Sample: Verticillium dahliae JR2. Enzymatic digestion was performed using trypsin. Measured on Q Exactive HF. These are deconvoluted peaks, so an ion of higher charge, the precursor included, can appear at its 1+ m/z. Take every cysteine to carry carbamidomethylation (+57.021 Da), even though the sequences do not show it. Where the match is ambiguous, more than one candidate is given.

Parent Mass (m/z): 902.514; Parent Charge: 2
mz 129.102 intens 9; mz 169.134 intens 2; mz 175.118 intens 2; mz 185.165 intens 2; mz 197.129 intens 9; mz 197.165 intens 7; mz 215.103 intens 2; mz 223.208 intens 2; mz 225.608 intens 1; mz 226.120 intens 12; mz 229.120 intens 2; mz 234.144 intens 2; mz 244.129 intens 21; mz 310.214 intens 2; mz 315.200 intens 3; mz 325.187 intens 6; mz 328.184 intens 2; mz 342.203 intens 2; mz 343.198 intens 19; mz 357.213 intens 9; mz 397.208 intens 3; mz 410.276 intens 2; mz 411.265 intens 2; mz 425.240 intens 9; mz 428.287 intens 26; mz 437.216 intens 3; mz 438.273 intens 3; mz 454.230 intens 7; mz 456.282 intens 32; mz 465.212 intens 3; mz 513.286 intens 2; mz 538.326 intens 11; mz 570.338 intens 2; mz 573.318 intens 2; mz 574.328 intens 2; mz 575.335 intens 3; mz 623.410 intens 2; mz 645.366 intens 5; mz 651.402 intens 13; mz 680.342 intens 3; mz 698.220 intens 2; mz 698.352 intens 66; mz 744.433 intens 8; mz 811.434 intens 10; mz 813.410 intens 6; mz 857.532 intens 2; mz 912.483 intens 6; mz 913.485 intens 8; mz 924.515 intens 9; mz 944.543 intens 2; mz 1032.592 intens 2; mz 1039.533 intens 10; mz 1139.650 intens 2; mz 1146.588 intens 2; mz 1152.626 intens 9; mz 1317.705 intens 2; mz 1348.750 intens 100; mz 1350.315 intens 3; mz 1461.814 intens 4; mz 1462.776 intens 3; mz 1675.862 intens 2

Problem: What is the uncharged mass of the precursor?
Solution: That works out to 1803.013 Da: (m/z − 1.00728) × 2.

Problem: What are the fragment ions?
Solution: y2+ (234.144), y3+ (397.208), y4+ (454.230), y6+ (698.352), y7+ (811.434), y8+ (924.515), y9+ (1039.533), y10+ (1152.626), y12+ (1348.750), y13+ (1461.814), b2+ (244.129), b3+ (343.198), b4+ (456.282), y1-H2O+ (129.102), y6-H2O+ (680.342), b2-H2O+ (226.120), b3-H2O+ (325.187), b4-H2O+ (438.273), a3+ (315.200), a4+ (428.287), int. PV-CO (169.134), int. PV (197.129), int. DV (215.103), int. ID (229.120), int. VIP (310.214), int. DVI (328.184), int. IDL (342.203), int. DVIP (425.240), int. PFGY (465.212), int. PVIDL (538.326), int. PVIDLL (651.402)

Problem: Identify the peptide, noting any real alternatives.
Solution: KDVIPVIDLLPFGYSK
Certainty: confident, 99%

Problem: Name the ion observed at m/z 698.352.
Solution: The ion y6+ gives the peak at m/z 698.352; it corresponds to the last 6 residues (PFGYSK), charge 1+.

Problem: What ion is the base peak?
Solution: Ion y12+ is the peak at m/z 1348.750: the last 12 residues (PVIDLLPFGYSK), charge 1+.